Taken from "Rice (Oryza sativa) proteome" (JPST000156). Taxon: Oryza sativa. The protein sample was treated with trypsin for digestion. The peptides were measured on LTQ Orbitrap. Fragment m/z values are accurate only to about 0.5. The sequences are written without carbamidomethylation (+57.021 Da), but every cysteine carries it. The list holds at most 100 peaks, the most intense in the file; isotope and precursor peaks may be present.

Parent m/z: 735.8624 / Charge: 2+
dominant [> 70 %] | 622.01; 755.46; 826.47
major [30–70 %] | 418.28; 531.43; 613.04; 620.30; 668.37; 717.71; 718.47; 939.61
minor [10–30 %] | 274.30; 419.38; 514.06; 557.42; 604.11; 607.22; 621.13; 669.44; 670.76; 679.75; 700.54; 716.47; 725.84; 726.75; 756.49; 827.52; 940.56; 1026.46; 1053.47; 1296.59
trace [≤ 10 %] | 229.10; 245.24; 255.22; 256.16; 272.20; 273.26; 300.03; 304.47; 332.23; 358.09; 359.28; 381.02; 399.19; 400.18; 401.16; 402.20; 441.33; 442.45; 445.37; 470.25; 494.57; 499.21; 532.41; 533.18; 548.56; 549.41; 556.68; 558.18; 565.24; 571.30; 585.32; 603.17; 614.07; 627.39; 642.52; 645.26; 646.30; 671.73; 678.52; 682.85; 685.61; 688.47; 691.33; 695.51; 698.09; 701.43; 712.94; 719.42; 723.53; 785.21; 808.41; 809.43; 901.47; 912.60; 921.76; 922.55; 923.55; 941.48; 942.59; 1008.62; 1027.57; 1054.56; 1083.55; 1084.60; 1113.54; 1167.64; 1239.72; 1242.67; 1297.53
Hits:
1. LDESSLASHLNER, 0.99
PTMs: none
Elemental formula: C60H99N19O24
Calculated mass: 1469.7110 Da
Intensity explained: 57%
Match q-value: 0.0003
Precursor neutral mass: 1469.710 Da
Peak assignments:
* 229.10 = b_2
* 418.28 = y_3
* 445.37 = b_4
* 514.06 = y_9(2+)
* 531.43 = y_4
* 548.56 = y_10-H2O(2+)
* 557.42 = y_10(2+)
* 613.04 = y_11-H2O(2+)
* 622.01 = y_11(2+)
* 627.39 = b_6-H2O
* 668.37 = y_5
* 669.44 = y_5 isotope
* 716.47 = b_7
* 726.75 = p-H2O(2+)
* 755.46 = y_6
* 756.49 = y_6 isotope
* 808.41 = y_7-H2O
* 826.47 = y_7
* 827.52 = y_7 isotope
* 939.61 = y_8
* 940.56 = b_9
* 941.48 = b_9 isotope
* 1008.62 = y_9-H2O
* 1026.46 = y_9
* 1027.57 = y_9 isotope
* 1053.47 = b_10
* 1054.56 = b_10 isotope
* 1113.54 = y_10
* 1167.64 = b_11
* 1242.67 = y_11
* 1296.59 = b_12
* 1297.53 = b_12 isotope